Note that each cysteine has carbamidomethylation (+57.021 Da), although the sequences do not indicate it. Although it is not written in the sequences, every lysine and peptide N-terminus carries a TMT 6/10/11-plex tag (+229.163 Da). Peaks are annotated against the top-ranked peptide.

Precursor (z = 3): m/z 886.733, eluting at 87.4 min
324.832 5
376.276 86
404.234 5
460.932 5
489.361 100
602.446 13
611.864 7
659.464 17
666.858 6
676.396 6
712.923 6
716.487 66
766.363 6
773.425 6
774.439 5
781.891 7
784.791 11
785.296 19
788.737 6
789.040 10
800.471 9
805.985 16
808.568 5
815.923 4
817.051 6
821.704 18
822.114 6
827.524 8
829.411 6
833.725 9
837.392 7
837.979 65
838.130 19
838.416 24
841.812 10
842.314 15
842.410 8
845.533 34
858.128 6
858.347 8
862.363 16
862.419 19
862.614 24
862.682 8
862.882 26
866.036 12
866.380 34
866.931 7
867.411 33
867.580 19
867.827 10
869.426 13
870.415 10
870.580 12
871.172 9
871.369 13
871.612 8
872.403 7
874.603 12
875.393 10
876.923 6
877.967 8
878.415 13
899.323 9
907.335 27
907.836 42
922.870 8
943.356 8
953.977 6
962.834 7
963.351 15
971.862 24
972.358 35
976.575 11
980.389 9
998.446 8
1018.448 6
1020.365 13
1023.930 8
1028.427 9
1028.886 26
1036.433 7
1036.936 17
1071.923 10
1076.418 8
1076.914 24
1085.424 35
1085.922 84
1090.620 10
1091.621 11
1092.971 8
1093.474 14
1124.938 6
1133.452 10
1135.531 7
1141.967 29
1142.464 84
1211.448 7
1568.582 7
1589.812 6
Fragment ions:
376.276 y1
489.361 y2
602.446 y3
659.464 y4
716.487 y5
845.533 y6
976.575 y7
1090.620 y8
666.858 y10^2+
781.891 y12^2+
404.234 b2
766.363 b5
1211.448 b8
1568.582 b11
827.524 y6-18
998.446 b7-98
1091.621 y8 isotope
Assignment: SSTNM[Oxidation]S[Phospho]YDDNQNMEGGLLK - 95%
Modified residues: oxidation on M5 and phosphorylation on S6 | Calculated mass: 2657.1756 Da | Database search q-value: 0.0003 | From protein: Myosin E, putative (PF3D7_0613900, C6KSY1) | Location: 1008-1026 | Measured neutral mass: 2657.177 Da | Stretches of unproven order: S1-S2, T3-M5, S6-Y7, N10-Q11

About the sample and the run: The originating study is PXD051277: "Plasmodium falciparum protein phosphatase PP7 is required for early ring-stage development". The biological material was derived from Plasmodium falciparum 3D7. Conditions of this sample: strain: 3D7 DiCre PP7-HA:loxP; material: schizonts (saponin-lysed parasite pellet); medium: RPMI 1640 with Albumax II in human erythrocytes; extract: SMOAC phosphopeptide enrichment, basic reversed-phase fractionation; tmt channels: vehicle (DMSO) vs rapamycin-induced PP7 disruption, 5 each; fraction: fraction 4. The proteins underwent trypsin digestion. The instrument was Orbitrap Eclipse, and the fragmentation method was CID.